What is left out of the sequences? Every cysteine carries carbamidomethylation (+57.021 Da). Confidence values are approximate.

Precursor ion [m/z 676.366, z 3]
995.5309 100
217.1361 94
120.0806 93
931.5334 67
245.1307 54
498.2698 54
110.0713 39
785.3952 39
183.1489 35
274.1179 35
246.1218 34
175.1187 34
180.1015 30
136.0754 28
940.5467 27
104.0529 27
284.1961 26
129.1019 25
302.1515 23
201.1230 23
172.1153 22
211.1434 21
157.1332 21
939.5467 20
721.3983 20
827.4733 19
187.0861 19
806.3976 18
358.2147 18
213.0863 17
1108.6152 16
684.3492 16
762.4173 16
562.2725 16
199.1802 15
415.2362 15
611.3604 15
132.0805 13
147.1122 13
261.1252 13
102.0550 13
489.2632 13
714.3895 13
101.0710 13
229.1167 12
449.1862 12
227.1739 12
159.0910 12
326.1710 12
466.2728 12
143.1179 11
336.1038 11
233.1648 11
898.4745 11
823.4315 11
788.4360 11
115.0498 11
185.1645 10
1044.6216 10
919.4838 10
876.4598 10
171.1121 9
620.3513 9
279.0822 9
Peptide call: MLLMM[Oxidation]GLLLPLTYAM[Oxidation]KR [65%]; or MLLM[Oxidation]MGLLLPLTYAM[Oxidation]KR [30%]
Source protein: Cytochrome c1, heme protein, mitochondrial (Cyc1, Q9D0M3) | Position in protein: 292-308 | Species: Mus musculus | Precursor neutral mass: 2026.076 Da
Identified fragments for the first candidate:
y8: 995.5309
a2: 217.1361
y8-CH4SO: 931.5334
b2: 245.1307
y8(2+): 498.2698
y6: 785.3952
y1: 175.1187
imm. Y: 136.0754
imm. M: 104.0529
internal GLL: 284.1961
y6-CH4SO: 721.3983
b7: 806.3976
b3: 358.2147
y9: 1108.6152
y5: 684.3492
y10(2+): 611.3604
internal LMM[Oxidation]G: 449.1862
y8-CH4SO(2+): 466.2728
internal MM[Oxidation]G: 336.1038
y7: 898.4745
y9-CH4SO: 1044.6216
b8: 919.4838
y5-CH4SO: 620.3513

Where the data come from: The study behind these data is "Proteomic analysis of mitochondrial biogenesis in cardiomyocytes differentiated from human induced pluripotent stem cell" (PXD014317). Species in the dataset: Homo sapiens and Mus musculus. Recorded for this sample: material: heart; time: adult (90 days); extract: mitochondria-enriched protein extract. enzyme=trypsin. The measurements were made on Q Exactive.